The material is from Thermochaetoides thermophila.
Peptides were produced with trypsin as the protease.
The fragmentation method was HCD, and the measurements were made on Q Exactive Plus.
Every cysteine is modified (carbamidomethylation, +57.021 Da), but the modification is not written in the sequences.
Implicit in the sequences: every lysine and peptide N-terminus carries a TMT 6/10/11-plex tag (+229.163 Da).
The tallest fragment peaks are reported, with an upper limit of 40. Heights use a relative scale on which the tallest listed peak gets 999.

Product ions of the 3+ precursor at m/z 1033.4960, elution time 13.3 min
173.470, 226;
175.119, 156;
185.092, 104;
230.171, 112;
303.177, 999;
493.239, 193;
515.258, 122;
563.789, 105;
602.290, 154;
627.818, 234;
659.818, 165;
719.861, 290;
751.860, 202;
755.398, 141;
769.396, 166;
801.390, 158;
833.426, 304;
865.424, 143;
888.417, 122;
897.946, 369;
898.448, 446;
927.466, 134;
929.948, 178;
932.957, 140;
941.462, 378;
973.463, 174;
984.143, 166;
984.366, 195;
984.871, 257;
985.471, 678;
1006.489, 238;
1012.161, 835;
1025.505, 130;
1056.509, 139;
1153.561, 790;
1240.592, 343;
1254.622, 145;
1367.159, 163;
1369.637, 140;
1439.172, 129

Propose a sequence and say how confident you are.
M(ox)QSRPESEQPSVQESPAPSAQSPDQR
Reliability: 99%

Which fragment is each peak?
y1 175.119; int(PS) 185.092; tag ion 230.171; y2 303.177; y9++ 493.239; y4 515.258; y5 602.290; b9++ 659.818; b11++ 751.860; y7 801.390; b13++ 865.424; y8 888.417; b14++ 929.948; b15++ 973.463; y9 985.471; p-CH4SO+++ 1012.161; y10 1056.509; y11 1153.561; y12 1240.592; b9-CH4SO 1254.622; y13 1369.637

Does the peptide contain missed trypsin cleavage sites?
Missed cleavages: none.

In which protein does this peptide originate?
C2H2-type domain-containing protein (CTHT_0041460, G0SA95, Chaetomium thermophilum), residues 331 to 356.

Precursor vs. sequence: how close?
We calculate m/z 1033.4931, so the error is +2.8 ppm.